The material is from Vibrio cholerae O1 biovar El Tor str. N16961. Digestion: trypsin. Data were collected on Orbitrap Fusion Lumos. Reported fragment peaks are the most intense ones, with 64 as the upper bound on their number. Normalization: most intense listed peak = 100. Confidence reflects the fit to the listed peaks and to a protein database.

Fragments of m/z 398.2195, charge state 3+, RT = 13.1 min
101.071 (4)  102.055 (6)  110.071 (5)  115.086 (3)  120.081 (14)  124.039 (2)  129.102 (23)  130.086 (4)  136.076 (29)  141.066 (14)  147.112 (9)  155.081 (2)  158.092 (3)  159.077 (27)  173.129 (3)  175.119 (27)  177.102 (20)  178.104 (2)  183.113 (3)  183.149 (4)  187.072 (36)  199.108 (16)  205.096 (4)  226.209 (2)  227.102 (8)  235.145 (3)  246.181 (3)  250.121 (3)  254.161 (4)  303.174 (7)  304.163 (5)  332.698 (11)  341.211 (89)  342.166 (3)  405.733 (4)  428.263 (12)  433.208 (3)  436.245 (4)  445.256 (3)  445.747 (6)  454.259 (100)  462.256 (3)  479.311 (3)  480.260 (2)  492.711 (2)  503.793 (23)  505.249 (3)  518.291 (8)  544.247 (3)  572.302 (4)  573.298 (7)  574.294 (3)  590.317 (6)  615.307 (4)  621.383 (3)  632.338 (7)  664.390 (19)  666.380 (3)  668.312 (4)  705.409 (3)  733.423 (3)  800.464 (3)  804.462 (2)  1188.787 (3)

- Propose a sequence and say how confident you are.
  GEVPEPRPGVR
Match confidence: confident

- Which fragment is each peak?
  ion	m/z
y8++	454.259
y6++	341.211
b2	187.072
a2	159.077
y1	175.119
y9++	503.793
y6-NH3	664.390
int PE-CO	199.108
y4	428.263
y6-NH3++	332.698
int PE	227.102
y8+++	303.174
y8-NH3++	445.747
imm(E)	102.055
int PR	254.161
y7++	405.733
y1-NH3	158.092
y8-H2O++	445.256
int PEPR	480.260
int PG	155.081